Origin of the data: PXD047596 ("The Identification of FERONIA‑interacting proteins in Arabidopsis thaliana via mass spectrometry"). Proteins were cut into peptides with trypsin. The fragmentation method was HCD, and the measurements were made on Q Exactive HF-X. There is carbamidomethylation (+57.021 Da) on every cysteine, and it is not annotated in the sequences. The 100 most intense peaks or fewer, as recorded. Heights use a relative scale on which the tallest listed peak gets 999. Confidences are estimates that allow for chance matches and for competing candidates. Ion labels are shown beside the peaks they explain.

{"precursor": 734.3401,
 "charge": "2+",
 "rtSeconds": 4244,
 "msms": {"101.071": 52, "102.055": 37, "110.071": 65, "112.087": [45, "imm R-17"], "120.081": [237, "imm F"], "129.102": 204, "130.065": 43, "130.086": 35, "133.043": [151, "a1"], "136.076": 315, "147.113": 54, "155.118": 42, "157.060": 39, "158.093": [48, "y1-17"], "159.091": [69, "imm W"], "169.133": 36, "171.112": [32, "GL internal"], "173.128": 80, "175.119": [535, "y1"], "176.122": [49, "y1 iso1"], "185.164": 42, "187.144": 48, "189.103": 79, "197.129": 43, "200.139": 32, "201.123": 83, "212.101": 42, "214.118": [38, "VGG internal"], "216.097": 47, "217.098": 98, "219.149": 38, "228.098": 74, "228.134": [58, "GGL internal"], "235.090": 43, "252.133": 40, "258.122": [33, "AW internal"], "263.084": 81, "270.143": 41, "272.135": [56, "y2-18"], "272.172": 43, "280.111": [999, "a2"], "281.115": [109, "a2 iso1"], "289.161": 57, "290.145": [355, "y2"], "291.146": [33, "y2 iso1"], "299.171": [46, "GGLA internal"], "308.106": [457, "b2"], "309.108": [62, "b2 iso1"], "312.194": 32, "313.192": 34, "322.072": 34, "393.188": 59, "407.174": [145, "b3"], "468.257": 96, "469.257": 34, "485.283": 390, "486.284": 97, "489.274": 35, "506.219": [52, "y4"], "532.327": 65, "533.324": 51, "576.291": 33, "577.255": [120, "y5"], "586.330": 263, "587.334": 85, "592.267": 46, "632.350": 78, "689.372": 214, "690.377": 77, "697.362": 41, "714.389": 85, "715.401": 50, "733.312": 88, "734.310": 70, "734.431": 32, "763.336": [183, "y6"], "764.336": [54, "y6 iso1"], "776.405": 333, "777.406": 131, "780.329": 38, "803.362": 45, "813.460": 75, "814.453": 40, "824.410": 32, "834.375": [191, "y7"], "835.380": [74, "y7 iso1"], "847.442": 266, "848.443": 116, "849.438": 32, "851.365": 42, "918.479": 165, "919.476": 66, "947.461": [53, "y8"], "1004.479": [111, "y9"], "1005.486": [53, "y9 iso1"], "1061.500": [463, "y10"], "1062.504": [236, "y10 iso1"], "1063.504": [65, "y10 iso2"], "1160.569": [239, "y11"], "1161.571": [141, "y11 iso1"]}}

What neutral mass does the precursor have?
1466.666 Da [(m/z − 1.00728) × 2].

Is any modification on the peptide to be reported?
No.

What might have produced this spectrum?
1. CFVGGLAWATDDR	99%

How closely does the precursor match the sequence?
The expected m/z is 734.3379, making the error +3.0 ppm.

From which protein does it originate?
Glycine-rich RNA-binding protein 7 (RBG7, Q03250), residues 10 to 22 (other genes whose proteins hold it: 4).